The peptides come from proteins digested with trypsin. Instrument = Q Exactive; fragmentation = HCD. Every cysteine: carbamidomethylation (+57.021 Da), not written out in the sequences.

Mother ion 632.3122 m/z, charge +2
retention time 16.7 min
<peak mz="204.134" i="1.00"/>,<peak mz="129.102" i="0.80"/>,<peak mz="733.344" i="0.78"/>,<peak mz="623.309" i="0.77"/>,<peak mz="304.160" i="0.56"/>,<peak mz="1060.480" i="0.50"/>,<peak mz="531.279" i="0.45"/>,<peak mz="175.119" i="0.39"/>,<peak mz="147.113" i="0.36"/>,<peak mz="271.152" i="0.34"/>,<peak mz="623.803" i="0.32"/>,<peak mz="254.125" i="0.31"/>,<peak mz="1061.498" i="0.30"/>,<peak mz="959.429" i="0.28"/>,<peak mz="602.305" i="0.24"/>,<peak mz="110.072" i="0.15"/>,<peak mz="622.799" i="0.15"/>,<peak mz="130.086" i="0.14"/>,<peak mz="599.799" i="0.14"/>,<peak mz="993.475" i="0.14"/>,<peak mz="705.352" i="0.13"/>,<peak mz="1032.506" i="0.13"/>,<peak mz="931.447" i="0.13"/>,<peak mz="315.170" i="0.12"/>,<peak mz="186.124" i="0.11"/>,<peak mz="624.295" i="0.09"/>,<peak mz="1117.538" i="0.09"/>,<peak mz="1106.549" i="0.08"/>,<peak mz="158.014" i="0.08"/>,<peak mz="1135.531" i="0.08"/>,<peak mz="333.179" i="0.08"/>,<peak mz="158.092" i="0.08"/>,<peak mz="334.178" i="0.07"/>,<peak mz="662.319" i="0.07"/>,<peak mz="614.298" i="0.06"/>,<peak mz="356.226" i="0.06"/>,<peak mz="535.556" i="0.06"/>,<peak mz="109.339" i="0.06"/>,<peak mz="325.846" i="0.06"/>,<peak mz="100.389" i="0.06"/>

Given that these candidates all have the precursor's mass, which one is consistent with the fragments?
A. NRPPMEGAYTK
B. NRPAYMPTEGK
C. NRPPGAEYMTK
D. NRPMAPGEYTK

Chosen: B (NRPAYMPTEGK).

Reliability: confident
Peaks accounted for: {"147.113": "y1+", "204.134": "y2+", "333.179": "y3+", "531.279": "y5+", "662.319": "y6+", "993.475": "y9+", "271.152": "b2+", "602.305": "b5+", "733.344": "b6+", "931.447": "b8+", "1060.480": "b9+", "129.102": "y1-H2O+", "130.086": "y1-NH3+", "186.124": "y2-H2O+", "315.170": "y3-H2O+", "254.125": "b2-NH3+", "705.352": "a6+", "623.309": "precursor-H2O++", "623.803": "precursor-NH3++"}